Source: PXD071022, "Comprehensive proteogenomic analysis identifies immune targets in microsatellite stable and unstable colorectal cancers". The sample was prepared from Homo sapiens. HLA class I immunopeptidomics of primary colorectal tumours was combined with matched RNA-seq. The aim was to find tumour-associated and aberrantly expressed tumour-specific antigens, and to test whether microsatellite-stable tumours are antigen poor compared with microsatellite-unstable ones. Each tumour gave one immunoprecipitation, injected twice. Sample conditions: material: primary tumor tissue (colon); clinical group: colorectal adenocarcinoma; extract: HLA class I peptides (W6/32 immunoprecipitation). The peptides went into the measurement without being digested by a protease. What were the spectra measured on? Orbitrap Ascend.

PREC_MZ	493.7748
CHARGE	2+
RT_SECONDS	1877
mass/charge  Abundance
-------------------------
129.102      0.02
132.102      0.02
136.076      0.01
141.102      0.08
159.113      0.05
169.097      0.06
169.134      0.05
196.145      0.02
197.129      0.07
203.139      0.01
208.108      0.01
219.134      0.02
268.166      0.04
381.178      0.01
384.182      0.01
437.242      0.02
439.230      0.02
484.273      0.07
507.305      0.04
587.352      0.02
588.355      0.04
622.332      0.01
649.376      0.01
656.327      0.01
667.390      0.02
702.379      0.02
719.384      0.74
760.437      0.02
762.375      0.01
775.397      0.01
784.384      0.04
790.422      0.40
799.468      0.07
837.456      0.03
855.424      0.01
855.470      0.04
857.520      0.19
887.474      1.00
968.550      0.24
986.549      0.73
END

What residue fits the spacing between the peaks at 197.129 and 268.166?
Here the gap is 71.037, a match for alanine (A) with its residue mass of 71.037.

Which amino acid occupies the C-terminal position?
The residue is phenylalanine (F).

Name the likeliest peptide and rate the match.
VPAPDRKGF
Probability: 0.99

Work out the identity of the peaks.
mz,ion
141.10,int PA-CO
169.10,int PA
169.13,a2
197.13,b2
268.17,b3
381.18,int PAPD
507.31,y4
622.33,y5
719.38,y6
790.42,y7
887.47,y8
986.55,precursor

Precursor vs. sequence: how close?
That is an error of +0.5 ppm, since the calculated m/z is 493.7745.

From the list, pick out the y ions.
y4, y5, y6, y7 and y8.

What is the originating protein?
Protein-arginine deiminase type-4 (PADI4, Q9UM07), residues 479 to 487.

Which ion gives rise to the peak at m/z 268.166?
The identity of the m/z 268.166 peak is b3: the first 3 residues (VPA), charge 1+.